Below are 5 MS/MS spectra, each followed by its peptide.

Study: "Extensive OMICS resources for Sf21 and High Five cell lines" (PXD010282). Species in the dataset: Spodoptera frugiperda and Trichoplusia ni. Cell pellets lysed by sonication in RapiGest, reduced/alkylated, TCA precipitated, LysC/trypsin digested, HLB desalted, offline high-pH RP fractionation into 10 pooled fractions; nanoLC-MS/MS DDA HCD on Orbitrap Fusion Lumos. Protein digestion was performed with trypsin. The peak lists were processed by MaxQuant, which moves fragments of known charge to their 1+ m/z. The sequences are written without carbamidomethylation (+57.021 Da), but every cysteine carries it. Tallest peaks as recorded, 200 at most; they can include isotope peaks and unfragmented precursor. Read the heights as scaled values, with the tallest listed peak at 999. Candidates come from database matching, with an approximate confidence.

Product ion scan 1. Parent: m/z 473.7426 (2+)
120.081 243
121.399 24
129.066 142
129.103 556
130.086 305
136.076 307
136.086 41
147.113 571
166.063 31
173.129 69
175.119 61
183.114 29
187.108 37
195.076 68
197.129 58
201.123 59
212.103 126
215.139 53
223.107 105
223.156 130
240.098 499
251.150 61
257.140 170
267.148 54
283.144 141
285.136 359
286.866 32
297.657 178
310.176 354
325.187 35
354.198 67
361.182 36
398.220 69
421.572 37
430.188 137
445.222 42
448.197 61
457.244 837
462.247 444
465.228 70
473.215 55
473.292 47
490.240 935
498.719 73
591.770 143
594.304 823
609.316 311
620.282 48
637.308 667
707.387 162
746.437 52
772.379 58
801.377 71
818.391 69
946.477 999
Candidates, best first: {"(pyro)-QQIHFYK": "confident"}
Modifications: cyclisation to pyroglutamate on the N-terminus
Monoisotopic mass: 945.4709 Da
Precursor mass error: -0.2 ppm
Explained intensity: 84%
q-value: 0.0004
Source protein: Sorting nexin (LOC113508528, A0A7E5X2K8)
Residues whose order the peaks leave open: Q1-Q2
Peak annotations:
120.081: imm F
129.103: y1-H2O
130.086: y1-NH3
136.076: imm Y
147.113: y1
212.103: a2
223.156: internal-IH-CO
240.098: b2
251.150: internal-IH
257.140: internal-HF-CO
285.136: internal-HF
297.657: y4²⁺
310.176: y2
325.187: a3
354.198: y5²⁺
398.220: internal-IHF
448.197: internal-HFY
457.244: y3
462.247: a4
465.228: prec-NH3²⁺
490.240: b4
594.304: y4
609.316: a5
620.282: b5-NH3
637.308: b5
707.387: y5
946.477: prec

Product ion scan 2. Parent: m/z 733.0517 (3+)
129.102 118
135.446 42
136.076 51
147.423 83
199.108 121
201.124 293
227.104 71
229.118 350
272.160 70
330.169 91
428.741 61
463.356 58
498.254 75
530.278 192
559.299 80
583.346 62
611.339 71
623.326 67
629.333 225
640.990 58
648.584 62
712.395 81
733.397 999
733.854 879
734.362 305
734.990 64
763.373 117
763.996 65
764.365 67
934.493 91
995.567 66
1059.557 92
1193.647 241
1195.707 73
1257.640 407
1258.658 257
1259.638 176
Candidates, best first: {"VETPESLAIPTPAKPVM(ox)SGEK": "fairly confident"}
Modifications: oxidation on M17
Monoisotopic mass: 2196.1348 Da
Precursor mass error: -0.7 ppm
Explained intensity: 39%
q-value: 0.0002
Source protein: G-patch domain and KOW motifs-containing protein (LOC113503309, A0A7E5WLG1)
Residues whose order the peaks leave open: V1-E2, P4-I9, P10-T11, P12-K14, P15-K21
Peak annotations:
129.102: y1-H2O
199.108: internal-TP
201.124: a2
227.104: internal-PE
229.118: b2
272.160: internal-SLA
330.169: b3
498.254: internal-PESLA
530.278: y10²⁺
611.339: internal-PESLAI
629.333: y12²⁺
712.395: y14-H2O²⁺
763.373: y7
934.493: y18²⁺
1059.557: y10
1257.640: y12

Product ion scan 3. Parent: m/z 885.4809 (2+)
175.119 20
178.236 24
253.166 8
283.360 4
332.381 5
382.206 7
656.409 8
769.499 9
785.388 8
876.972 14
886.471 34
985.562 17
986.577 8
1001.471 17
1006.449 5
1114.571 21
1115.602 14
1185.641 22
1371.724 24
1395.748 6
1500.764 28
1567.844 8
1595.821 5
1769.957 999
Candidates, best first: {"LREWAESELPLASIR": "fairly confident"}
Modifications: none
Monoisotopic mass: 1768.9472 Da
Precursor mass error: +0.0 ppm
Explained intensity: 93%
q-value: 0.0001
Source protein: Dynamin-like GTPase OPA1, mitochondrial (LOC113505491, A0A7E5WU03)
Residues whose order the peaks leave open: L1-R2, A5-E6, S7-E8, P10-A12, S13-I14
Peak annotations:
175.119: y1
253.166: b2-NH3
382.206: b3-NH3
656.409: y6
769.499: y7
785.388: b6
876.972: prec-NH3²⁺
985.562: y9
1001.471: b8
1114.571: b9
1185.641: y11
1371.724: y12
1395.748: b12
1500.764: y13
1567.844: a14
1595.821: b14
1769.957: prec

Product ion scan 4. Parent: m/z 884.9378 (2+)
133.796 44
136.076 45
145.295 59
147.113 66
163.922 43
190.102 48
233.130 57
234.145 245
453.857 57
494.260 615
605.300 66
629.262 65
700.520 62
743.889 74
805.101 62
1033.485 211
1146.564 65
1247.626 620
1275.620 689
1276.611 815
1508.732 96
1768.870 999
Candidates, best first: {"YCVRPNSGVLEPYSK": "fairly confident"}
Modifications: only the fixed ones
Monoisotopic mass: 1767.8614 Da
Precursor mass error: -0.2 ppm
Explained intensity: 71%
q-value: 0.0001
Source protein: Vesicle-associated membrane protein/synaptobrevin-binding protein isoform X1 (LOC113494037, A0A7E5VI16)
Residues whose order the peaks leave open: Y1-V9, P12-Y13
Peak annotations:
136.076: imm Y
147.113: y1
234.145: y2
494.260: y4
605.300: y5-H2O
1033.485: b9
1146.564: b10
1247.626: a11
1275.620: b11
1768.870: prec

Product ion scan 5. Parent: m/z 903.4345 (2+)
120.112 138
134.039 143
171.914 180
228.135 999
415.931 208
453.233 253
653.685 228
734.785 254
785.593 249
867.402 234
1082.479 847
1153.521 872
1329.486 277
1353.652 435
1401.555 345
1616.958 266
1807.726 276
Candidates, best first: {"(pyro)-QELVSLASQTSQNFDR": "fairly confident"}
Modifications: cyclisation to pyroglutamate on the N-terminus
Monoisotopic mass: 1804.8592 Da
Precursor mass error: -2.6 ppm
Explained intensity: 43%
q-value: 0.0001
Source protein: phosphatidylinositol-3,4-bisphosphate 4-phosphatase (LOC113508359, A0A7E5X1S8)
Residues whose order the peaks leave open: Q1-V4, S5-L6, S8-Q9, T10-R16
Peak annotations:
453.233: b4
867.402: y7
1082.479: y9
1153.521: y10
1353.652: y12